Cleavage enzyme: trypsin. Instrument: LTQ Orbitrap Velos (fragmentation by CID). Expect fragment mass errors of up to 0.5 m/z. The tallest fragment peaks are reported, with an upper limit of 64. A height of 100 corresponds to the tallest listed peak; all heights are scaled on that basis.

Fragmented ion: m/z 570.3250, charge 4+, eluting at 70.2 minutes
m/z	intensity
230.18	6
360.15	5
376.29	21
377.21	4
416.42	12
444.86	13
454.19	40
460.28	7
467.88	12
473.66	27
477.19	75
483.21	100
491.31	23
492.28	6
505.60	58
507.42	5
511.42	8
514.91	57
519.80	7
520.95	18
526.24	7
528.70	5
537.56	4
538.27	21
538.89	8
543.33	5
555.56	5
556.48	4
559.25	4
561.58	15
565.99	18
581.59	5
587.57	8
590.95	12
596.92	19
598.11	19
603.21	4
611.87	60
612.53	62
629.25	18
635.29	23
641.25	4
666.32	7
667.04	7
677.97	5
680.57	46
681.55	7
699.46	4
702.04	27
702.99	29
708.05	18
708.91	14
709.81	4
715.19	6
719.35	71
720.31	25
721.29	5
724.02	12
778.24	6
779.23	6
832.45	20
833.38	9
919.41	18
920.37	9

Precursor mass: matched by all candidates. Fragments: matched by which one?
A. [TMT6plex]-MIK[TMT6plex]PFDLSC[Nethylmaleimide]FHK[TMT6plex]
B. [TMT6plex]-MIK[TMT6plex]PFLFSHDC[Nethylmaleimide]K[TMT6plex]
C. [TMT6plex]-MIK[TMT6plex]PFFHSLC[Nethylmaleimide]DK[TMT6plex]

Choose C, [TMT6plex]-MIK[TMT6plex]PFFHSLC[Nethylmaleimide]DK[TMT6plex].

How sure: 0.99
Peaks accounted for: 360.15 y3++; 376.29 y1+; 377.21 y1+ iso1; 416.42 b3++; 454.19 b7+++; 460.28 y5++; 483.21 b8+++ or y9+++; 491.31 y2+; 492.28 y2+ iso1; 519.80 y6-H2O++; 520.95 b9+++; 528.70 y6++; 538.27 b5++; 565.99 precursor-H2O++++; 611.87 b6++; 635.29 b11+++; 680.57 b7++; 719.35 y3+; 720.31 y3+ iso1; 724.02 b8++; 832.45 y4+; 833.38 y4+ iso1; 919.41 y5+; 920.37 y5+ iso1